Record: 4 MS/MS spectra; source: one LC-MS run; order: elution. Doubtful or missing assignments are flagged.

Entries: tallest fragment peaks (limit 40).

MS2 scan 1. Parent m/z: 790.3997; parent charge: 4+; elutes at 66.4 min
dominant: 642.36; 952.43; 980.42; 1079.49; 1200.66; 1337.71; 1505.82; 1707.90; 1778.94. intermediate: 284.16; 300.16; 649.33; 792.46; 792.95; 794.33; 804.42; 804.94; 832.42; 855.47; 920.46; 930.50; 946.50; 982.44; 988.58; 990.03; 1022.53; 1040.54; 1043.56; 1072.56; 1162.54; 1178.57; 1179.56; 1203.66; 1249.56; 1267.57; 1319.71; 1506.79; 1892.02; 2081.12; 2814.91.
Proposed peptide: [+27.9949]-GTLEGHNGWVTSLATTPAHPDLLLSGSRDK, very low; alternatively GT[+27.9949]LEGHNGWVTSLATTPAHPDLLLSGSRDK, very low
Too few site-determining ions to place the modification firmly.
Interpreted peaks, taking the likeliest candidate: 1200.66 is y11 | 1505.82 is y14 | 1778.94 is y17 | 1707.90 is y16 | 1079.49 is b10 | 980.42 is b9 | 1337.71 is y12 | 952.43 is a9 | 1892.02 is y18 | 1249.56 is b12-H2O | 1162.54 is b11-H2O | 1319.71 is y12-H2O | 649.33 is y6 | 794.33 is b8 | 990.03 is y19 2+ | 946.50 is y18 2+ | 988.58 is y9 | 300.16 is b3 | 1040.54 is y20 2+ | 1267.57 is b12

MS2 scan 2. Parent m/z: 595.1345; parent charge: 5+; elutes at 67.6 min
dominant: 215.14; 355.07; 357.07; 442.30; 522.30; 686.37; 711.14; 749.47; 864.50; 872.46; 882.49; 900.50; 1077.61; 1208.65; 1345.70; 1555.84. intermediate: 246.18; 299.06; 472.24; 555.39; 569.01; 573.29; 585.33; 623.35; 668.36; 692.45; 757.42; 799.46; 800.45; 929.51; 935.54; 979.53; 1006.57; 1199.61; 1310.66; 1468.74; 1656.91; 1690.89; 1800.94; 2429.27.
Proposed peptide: TLTIIKDDITLSTPLHMAAAN[+0.9840]GHLPVVK picked at isotope +1, fairly high
Interpreted peaks: 1555.84 is y15 | 749.47 is y7 | 1345.70 is y13 | 442.30 is y4 | 215.14 is b2 | 864.50 is y8 | 900.50 is b8 | 1077.61 is y11 | 1208.65 is y12 | 872.46 is y17 2+ | 882.49 is b8-H2O | 1006.57 is y10 | 2429.27 is y23 | 1656.91 is y16 | 979.53 is y19 2+ | 555.39 is y5 | 692.45 is y6 | 472.24 is IKDD internal | 935.54 is y9 | 246.18 is y2

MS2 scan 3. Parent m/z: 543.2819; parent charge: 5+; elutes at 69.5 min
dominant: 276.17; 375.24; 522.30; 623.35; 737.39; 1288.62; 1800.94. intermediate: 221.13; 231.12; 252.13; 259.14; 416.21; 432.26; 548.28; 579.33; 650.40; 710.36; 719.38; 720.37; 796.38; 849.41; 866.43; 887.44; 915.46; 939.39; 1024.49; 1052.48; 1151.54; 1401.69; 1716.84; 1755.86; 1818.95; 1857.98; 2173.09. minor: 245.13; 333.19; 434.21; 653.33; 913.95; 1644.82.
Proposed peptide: EKH[+57.0215]EGGFDLVHIKDALENTFVTR, very low; alternatively E[+57.0215]KHEGGFDLVHIKDALENTFVTR, very low; alternatively EK[+57.0215]HEGGFDLVHIKDALENTFVTR, very low
Too few site-determining ions to place the modification firmly.
Interpreted peaks, taking the likeliest candidate: 375.24 is y3 | 522.30 is y4 | 276.17 is y2 | 623.35 is y5 | 737.39 is y6 | 1288.62 is b11-H2O | 939.39 is b8-H2O | 1052.48 is b9-H2O | 720.37 is y6-NH3 | 1151.54 is b10-H2O | 849.41 is y7-NH3 | 1401.69 is b12-H2O | 719.38 is y6-H2O | 866.43 is y7 | 1716.84 is b15-NH3 | 915.46 is b16-NH3 2+ | 259.14 is y2-NH3 | 710.36 is b12 2+ | 434.21 is b3-H2O | 1644.82 is b14-H2O

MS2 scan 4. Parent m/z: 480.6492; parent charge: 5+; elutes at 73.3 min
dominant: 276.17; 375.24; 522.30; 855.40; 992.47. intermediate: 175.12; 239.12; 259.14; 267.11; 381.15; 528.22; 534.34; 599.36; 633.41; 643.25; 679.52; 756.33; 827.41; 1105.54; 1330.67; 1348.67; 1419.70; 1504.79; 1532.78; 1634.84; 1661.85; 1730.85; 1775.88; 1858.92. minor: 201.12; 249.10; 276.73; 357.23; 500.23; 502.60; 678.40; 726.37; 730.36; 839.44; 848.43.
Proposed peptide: HEGGFDLVHIKDALENTFVTR picked at isotope +1, high
Interpreted peaks: 375.24 is y3 | 276.17 is y2 | 522.30 is y4 | 992.47 is b9 | 855.40 is b8 | 175.12 is y1 | 756.33 is b7 | 643.25 is b6 | 381.15 is b4 | 1858.92 is b17-H2O | 267.11 is b2 | 1504.79 is a14 | 1105.54 is b10 | 1532.78 is b14 | 1661.85 is b15 | 1775.88 is b16 | 528.22 is b5 | 259.14 is y2-NH3 | 1419.70 is b13 | 1348.67 is b12 | 1330.67 is b12-H2O | 239.12 is a2 | 201.12 is VT internal | 249.10 is b2-H2O | 848.43 is y7-H2O | 357.23 is y3-H2O | 500.23 is a5

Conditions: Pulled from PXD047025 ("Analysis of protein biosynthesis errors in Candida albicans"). The origin of the sample is Candida albicans. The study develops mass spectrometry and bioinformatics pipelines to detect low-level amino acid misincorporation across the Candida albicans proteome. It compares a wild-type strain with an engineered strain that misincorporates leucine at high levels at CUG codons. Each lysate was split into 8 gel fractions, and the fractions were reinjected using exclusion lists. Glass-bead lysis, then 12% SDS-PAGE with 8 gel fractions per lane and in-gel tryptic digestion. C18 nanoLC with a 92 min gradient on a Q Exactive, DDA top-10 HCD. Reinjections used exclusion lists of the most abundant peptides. Experimental condition: strain: T0; genotype: wild type; material: cells; medium: YPD; time: exponential phase (OD 1.0-1.5). The protease used was trypsin. The instrument in this experiment was Q Exactive.